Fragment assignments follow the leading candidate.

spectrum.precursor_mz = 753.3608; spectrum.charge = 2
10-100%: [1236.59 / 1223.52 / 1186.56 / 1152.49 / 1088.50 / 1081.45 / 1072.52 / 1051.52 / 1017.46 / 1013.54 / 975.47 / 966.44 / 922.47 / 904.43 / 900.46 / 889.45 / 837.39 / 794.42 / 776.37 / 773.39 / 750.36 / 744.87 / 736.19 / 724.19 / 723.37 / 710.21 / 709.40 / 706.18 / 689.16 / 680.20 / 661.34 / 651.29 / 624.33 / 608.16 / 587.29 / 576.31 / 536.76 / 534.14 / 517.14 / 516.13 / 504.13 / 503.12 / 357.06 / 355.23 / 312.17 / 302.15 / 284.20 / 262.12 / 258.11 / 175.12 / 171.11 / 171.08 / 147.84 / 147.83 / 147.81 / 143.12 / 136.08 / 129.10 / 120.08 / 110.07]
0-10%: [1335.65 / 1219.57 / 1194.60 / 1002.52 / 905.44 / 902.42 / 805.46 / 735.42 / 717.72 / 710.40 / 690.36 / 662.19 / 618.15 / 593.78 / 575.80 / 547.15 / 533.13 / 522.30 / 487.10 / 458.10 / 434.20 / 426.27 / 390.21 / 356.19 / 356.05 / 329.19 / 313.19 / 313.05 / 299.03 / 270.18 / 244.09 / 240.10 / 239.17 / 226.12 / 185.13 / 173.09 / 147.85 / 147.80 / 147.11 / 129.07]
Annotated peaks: Imm-F 120.08, b2 173.09, y1 175.12, b3-H2O 302.15, b4 434.20, y9^2 536.76, y10^2 593.78, y5 661.34, y6 776.37, y7 904.43, y8 975.47, y9 1072.52, y10 1186.56
Peptide: ATFNPAQDK(fo)C(cam)GIR
Est. probability: 0.85
Not ruled out: something else - 0.15
Elemental formula: C63H100N20O21S
Monoisotopic mass: 1504.7093 Da
Precursor error: -1.5 ppm
Intensity explained: 19%
Measured neutral mass: 1504.707 Da

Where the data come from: In terms of species, the sample is from Homo sapiens. Sample details: material: laser-microdissected glomeruli from FFPE kidney allograft biopsy. The protease used was trypsin. The peptides were measured on Orbitrap Fusion Lumos.